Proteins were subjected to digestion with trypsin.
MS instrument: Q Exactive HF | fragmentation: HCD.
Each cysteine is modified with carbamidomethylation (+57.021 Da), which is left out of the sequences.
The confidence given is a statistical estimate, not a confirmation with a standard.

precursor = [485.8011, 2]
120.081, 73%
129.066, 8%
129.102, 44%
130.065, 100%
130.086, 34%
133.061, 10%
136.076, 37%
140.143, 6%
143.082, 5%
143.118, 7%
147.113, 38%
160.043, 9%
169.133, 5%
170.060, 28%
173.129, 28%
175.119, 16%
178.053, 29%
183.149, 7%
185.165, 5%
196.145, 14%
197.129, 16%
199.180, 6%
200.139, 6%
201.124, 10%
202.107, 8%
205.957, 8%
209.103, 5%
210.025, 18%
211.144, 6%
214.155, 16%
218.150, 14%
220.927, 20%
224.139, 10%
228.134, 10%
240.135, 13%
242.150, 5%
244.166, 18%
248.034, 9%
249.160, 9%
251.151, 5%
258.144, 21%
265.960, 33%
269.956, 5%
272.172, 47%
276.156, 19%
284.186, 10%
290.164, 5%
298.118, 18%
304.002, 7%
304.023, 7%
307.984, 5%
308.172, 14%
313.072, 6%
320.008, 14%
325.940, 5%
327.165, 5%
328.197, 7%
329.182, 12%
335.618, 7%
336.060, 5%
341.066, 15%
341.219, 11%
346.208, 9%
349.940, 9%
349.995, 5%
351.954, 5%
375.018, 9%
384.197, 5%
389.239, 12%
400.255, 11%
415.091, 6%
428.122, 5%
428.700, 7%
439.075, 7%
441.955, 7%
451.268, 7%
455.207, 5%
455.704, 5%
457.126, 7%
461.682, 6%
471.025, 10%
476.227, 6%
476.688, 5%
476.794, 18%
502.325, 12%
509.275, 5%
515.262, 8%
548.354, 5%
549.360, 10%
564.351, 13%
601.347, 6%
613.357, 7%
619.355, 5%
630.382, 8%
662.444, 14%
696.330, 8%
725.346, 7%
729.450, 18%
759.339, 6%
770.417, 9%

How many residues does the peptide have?
Residue count: 8.

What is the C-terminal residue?
Lysine, K.

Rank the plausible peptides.
* QIVQLIEK, 0.99

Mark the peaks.
129.102	y1-H2O
130.086	y1-NH3
147.113	y1
214.155	a2
224.139	b2-H2O
242.150	b2
258.144	y2-H2O
276.156	y2
341.219	b3
389.239	y3
451.268	b4-H2O
476.794	p-H2O(2+)
502.325	y4
564.351	b5-H2O
613.357	y5-NH3
630.382	y5
729.450	y6

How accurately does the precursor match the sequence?
The error is +1.8 ppm relative to the theoretical m/z of 485.8002.

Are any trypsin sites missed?
No missed cleavages.

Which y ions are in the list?
y1, y2, y3, y4, y5 and y6.

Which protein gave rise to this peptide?
Mast/stem cell growth factor receptor Kit (KIT, P10721), residues 919 to 926.